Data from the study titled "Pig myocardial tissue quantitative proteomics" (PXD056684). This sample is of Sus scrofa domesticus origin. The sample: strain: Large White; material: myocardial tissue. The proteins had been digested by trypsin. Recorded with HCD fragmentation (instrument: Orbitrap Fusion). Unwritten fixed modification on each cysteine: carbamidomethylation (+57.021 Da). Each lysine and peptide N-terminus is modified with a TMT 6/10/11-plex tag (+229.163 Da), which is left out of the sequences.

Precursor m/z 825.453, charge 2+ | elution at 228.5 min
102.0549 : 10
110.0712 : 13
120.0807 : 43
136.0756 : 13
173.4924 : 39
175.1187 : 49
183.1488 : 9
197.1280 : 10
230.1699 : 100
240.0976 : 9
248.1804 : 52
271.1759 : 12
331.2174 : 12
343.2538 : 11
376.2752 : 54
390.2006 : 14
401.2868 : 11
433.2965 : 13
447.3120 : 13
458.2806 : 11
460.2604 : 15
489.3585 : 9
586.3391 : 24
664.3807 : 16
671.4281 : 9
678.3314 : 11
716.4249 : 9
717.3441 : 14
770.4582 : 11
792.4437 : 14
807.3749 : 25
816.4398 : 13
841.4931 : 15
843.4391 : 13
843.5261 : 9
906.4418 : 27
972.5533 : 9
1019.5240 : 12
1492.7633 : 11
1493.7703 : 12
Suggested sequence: TEMSEVLTEILR
Assignment confidence: 99%
Molecular formula: C68[13C]4H125N16[15N]O24S
Calculated mass: 1648.8909 Da
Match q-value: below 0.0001
Fragment ions: 175.1187 y1, 401.2868 y3, 843.5261 y7, 331.2174 b1, 460.2604 b2, 678.3314 b4, 807.3749 b5, 906.4418 b6, 1019.5240 b7, 271.1759 y2-NH3, 816.4398 precursor-H2O²⁺, 102.0549 E immonium, 230.1699 cleaved tag